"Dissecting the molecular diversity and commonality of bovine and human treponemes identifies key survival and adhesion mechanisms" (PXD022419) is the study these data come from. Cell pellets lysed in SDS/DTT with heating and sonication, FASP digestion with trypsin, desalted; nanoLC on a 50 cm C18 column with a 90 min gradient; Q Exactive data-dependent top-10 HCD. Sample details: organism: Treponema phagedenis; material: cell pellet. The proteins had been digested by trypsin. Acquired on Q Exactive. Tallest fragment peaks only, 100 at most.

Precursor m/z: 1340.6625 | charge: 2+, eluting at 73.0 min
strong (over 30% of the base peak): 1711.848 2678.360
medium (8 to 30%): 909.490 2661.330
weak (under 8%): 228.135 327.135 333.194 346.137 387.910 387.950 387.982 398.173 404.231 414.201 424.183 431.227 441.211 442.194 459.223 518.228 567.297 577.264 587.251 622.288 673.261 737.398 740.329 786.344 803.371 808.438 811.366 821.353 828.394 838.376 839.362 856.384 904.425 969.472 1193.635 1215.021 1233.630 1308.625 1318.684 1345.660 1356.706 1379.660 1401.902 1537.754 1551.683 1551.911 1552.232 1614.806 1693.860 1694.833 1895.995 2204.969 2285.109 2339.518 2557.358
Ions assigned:
y2 333.194
b4 346.137
internal YYA 398.173
y3 404.231
a5 431.227
b5-18 441.211
b5-17 442.194
b5 459.223
y4 567.297
b6 622.288
y6 737.398
y7 808.438
a8 828.394
b8-18 838.376
b8-17 839.362
b8 856.384
y8 909.490
b9 969.472
y11 1193.635
y12 1356.706
y15 1614.806
y16-18 1693.860
y16-17 1694.833
y16 1711.848
y18 1895.995
Best candidate: SSGNIYYAIPSGNYGNITAGLYAWK (99%)
Mods: none; Theoretical neutral mass: 2679.2969 Da; Mass error: +5.0 ppm; Share of listed intensity explained: 41%; Cleavages seen: 15 of 24; Protein match: Putative threonine synthase (FUT82_09745, A0A0B7GSZ3); Residues: 240-264; Precursor neutral mass: 2679.310 Da; Order not fixed by the main ion series: S1-N4, S11-N13, G15-I17, G20-L21, W24-K25